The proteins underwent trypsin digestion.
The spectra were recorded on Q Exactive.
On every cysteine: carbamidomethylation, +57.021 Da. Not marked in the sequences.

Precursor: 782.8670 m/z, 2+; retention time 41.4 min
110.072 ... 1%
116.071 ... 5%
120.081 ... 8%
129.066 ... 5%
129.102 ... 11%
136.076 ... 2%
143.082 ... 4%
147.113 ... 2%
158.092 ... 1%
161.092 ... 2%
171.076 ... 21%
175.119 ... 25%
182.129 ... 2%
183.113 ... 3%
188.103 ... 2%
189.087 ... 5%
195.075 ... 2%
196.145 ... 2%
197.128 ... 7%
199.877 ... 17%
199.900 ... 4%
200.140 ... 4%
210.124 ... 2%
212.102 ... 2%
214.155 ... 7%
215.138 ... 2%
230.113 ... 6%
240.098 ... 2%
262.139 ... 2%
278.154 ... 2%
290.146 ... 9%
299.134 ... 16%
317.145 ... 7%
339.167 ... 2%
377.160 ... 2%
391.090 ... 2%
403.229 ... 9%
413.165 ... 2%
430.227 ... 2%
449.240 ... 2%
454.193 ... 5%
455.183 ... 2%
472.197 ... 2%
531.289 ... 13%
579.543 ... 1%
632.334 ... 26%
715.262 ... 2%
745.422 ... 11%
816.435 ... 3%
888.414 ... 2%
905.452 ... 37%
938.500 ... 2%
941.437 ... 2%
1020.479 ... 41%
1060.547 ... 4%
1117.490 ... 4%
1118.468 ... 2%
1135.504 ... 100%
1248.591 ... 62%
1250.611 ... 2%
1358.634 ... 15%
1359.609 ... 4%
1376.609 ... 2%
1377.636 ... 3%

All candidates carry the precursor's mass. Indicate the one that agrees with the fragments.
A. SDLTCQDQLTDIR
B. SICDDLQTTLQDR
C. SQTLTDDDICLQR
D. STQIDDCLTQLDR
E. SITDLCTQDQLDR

D, peptide STQIDDCLTQLDR.

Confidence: 0.99
Labelled peaks: 175.119 y1+; 290.146 y2+; 403.229 y3+; 531.289 y4+; 632.334 y5+; 745.422 y6+; 905.452 y7+; 1020.479 y8+; 1135.504 y9+; 1248.591 y10+; 189.087 b2+; 317.145 b3+; 430.227 b4+; 158.092 y1-NH3+; 888.414 y7-NH3+; 1117.490 y9-H2O+; 1118.468 y9-NH3+; 1358.634 y11-H2O+; 1359.609 y11-NH3+; 171.076 b2-H2O+; 299.134 b3-H2O+; 161.092 a2+; 197.128 internal LT-H2O; 212.102 internal TQ-H2O; 215.138 internal LT; 230.113 internal TQ; 391.090 internal DDC